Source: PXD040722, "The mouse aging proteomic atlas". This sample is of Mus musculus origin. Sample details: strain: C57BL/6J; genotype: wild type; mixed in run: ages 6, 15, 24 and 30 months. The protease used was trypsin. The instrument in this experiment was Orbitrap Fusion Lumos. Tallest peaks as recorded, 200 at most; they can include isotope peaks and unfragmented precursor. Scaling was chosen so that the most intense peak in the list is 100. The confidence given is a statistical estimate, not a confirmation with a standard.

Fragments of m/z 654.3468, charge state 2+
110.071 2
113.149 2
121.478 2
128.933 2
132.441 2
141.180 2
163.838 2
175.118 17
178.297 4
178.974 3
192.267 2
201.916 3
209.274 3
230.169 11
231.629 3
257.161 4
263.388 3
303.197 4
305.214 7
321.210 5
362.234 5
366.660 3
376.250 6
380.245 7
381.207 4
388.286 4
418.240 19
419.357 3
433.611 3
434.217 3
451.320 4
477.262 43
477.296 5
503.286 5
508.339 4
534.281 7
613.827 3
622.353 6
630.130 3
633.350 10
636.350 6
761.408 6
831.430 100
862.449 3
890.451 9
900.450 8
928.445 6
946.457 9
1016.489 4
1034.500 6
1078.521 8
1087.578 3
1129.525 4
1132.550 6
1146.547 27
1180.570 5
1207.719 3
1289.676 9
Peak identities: y1 +R at 175.118, y4 +GSV at 418.240, y8 at 831.430, y9 +N[Deamidated] at 946.457, b1 +[TMTpro]-G at 362.234, b2 +N[Deamidated] at 477.262, b3 +G at 534.281, b4 +V at 633.350, b5 +Q at 761.408, b6 +E at 890.451, b8 +GS at 1034.500, y2-17 at 257.161, y9-18 at 928.445, b8-18 at 1016.489, whole tag at 305.214
Peptide: [TMTpro]-GN[Deamidated]GVQEGSVR (secure, 99%)
Error: -0.9 ppm; Intensity explained: 56%; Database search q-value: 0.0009; Measured neutral mass: 1306.679 Da; Residues whose order the peaks leave open: G7-S8